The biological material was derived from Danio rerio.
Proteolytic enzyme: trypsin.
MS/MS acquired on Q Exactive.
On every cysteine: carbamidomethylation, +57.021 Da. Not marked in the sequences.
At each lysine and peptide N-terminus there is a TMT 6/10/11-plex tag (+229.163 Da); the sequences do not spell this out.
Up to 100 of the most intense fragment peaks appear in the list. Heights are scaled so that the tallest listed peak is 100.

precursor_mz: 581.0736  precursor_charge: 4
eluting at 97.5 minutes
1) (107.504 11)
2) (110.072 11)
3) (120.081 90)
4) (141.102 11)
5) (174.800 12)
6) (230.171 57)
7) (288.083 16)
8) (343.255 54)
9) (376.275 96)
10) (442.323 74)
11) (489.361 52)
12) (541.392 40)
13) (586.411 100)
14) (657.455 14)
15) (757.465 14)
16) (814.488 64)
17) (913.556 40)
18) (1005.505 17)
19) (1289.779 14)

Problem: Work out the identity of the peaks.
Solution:
| m/z | ion |
|---|---|
| 376.275 | y1 +K |
| 489.361 | y2 +L |
| 586.411 | y3 +P |
| 657.455 | y4 +A |
| 343.255 | b1 +L |
| 442.323 | b2 +V |
| 541.392 | b3 +V |
| 757.465 | b5 +TD |
| 814.488 | b6 +G |
| 913.556 | b7 +V |
| 288.083 | DGD internal |
| 120.081 | imm(F) |
| 230.171 | cleaved tag |

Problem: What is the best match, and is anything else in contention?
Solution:
1) LVVTDGVFSMDGDVAPLK (near certain, 99%)

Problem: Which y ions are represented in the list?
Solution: y1, y2, y3 and y4.

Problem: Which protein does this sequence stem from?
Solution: 2-amino-3-ketobutyrate coenzyme A ligase, mitochondrial (gcat, Q6NWC4), residues 237 to 254.